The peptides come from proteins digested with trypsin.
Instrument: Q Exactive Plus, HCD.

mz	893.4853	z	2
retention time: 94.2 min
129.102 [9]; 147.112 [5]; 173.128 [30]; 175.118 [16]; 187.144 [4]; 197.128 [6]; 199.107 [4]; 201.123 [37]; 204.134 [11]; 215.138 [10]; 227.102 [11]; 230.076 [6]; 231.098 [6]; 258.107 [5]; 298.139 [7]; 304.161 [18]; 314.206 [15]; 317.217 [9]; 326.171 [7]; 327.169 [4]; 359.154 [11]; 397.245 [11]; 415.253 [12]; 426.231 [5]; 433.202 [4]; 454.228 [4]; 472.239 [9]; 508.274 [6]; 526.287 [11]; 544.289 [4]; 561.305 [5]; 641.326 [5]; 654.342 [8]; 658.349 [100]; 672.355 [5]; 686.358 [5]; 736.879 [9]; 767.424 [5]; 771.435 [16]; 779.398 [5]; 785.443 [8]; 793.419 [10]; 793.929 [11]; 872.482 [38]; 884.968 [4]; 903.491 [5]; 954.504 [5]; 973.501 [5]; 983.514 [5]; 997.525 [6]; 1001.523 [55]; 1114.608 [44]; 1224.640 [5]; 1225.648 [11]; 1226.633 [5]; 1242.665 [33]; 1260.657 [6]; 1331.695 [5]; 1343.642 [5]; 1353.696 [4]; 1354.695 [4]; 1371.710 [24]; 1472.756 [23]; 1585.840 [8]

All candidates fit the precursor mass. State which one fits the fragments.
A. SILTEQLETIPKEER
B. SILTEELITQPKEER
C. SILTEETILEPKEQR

Option A: SILTEQLETIPKEER. For the b and y ions, the match counts are 20 for A, 17 for B and 13 for C.

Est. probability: 99%
Peak assignments:
* 173.128 = a2+
* 175.118 = y1+
* 187.144 = internal-LT-CO
* 197.128 = internal-LT-H2O
* 201.123 = b2+
* 215.138 = internal-LT
* 231.098 = internal-TE
* 258.107 = internal-EQ
* 304.161 = y2+
* 314.206 = b3+
* 359.154 = internal-TEQ
* 397.245 = b4-H2O+
* 415.253 = b4+
* 433.202 = y3+
* 472.239 = internal-LTEQ
* 526.287 = b5-H2O+
* 641.326 = y5-NH3+
* 654.342 = b6-H2O+
* 658.349 = y5+
* 672.355 = b6+
* 686.358 = y11++
* 736.879 = y12++
* 767.424 = b7-H2O+
* 771.435 = y6+
* 785.443 = b7+
* 793.419 = y13++
* 872.482 = y7+
* 884.968 = prec-NH3++
* 983.514 = y8-H2O+
* 997.525 = b9-H2O+
* 1001.523 = y8+
* 1114.608 = y9+
* 1242.665 = y10+
* 1353.696 = y11-H2O+
* 1354.695 = y11-H2O+ isotope
* 1371.710 = y11+
* 1472.756 = y12+
* 1585.840 = y13+